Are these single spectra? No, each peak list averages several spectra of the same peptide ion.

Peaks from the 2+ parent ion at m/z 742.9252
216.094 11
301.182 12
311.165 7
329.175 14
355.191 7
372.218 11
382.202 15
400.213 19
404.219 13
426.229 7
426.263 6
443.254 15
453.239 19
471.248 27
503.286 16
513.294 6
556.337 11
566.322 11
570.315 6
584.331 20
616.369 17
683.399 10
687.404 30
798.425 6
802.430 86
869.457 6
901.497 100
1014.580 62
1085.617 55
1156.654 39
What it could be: {"SAGLAALVDALVTGAR": "confident"}
Modified residues: none; Elemental formula: C64H113N19O21; Intensity explained: 96%; Cleavages seen: 10 of 15
Ion assignments: 404.219 y4; 503.286 y5; 616.369 y6; 687.404 y7; 802.430 y8; 901.497 y9; 1014.580 y10; 1085.617 y11; 1156.654 y12; 216.094 b3; 329.175 b4; 400.213 b5; 471.248 b6; 584.331 b7; 683.399 b8; 798.425 b9; 869.457 b10; 570.315 y12-NH3(2+); 311.165 b4-H2O; 382.202 b5-H2O; 453.239 b6-H2O; 566.322 b7-H2O; 301.182 a4; 372.218 a5; 443.254 a6; 556.337 a7

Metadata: Species: Zea mays. Peptides were fragmented with CID.